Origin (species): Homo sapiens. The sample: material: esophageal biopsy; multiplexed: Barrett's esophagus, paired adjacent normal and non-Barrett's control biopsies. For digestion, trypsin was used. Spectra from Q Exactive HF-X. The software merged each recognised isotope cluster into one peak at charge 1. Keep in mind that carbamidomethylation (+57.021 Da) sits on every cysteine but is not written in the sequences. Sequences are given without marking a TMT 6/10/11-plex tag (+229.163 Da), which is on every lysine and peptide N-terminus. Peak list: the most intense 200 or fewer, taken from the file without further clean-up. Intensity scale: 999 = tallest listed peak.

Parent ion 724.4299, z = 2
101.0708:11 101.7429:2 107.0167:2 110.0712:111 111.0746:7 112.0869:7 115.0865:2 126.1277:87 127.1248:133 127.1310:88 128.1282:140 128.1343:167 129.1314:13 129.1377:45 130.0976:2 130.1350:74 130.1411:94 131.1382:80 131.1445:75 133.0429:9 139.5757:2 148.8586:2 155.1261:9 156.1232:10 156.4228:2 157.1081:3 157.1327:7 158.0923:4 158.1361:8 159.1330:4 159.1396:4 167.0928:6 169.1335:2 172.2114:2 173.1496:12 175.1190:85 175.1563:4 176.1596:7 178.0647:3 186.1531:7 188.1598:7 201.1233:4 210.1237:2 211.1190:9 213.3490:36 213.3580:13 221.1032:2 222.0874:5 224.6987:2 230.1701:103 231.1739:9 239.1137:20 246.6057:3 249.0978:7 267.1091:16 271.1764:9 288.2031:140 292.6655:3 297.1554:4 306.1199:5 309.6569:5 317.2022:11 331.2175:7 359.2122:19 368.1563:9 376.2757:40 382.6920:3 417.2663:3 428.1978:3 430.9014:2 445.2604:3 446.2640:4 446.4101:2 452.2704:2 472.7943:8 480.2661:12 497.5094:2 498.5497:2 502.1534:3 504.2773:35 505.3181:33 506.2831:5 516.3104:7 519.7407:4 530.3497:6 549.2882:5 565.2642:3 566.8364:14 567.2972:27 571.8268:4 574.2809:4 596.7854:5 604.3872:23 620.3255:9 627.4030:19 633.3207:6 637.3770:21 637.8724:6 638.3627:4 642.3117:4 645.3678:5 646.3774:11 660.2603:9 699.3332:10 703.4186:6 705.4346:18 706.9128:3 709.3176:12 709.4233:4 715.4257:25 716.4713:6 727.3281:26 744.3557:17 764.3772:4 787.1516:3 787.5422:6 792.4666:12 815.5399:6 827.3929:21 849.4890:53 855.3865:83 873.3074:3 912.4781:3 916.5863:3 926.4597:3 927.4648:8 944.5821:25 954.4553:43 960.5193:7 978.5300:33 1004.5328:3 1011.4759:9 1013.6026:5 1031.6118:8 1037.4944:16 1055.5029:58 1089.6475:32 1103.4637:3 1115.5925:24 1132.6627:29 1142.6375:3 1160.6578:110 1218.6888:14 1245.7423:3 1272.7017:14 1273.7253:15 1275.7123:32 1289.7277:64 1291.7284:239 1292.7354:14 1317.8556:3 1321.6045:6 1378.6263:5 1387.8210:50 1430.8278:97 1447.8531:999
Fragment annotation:
175.1190: y1
288.2031: y2
504.2773: y4
633.3207: y5
1089.6475: y7
359.2122: b1
716.4713: b2
815.5399: b3
944.5821: b4
472.7943: b4++
1031.6118: b5
516.3104: b5++
1160.6578: b6
637.3770: b7++
157.1081: y1-H2O
158.0923: y1-NH3
271.1764: y2-NH3
1013.6026: b5-H2O
1142.6375: b6-H2O
571.8268: b6-H2O++
331.2175: a1
787.5422: a3
916.5863: a4
1132.6627: a6
715.4257: precursor-H2O++
1447.8531: precursor
112.0869: immonium R-NH3
230.1701: intact tag
126.1277: reporter ion
127.1248: reporter ion
127.1310: reporter ion
128.1282: reporter ion
128.1343: reporter ion
129.1314: reporter ion
129.1377: reporter ion
130.1350: reporter ion
130.1411: reporter ion
131.1382: reporter ion
131.1445: reporter ion
231.1739: intact tag isotope
Peptide: EKVESELR
Probability: 95%
Modified residues: only the fixed ones
Formula: C57[13C]8H112N14[15N]2O20
Mass error: +0.3 ppm
Backbone bonds with an ion: 7 of 7
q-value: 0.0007
Protein match: 14-3-3 protein theta (YWHAQ, P27348)
Protein positions: 84-91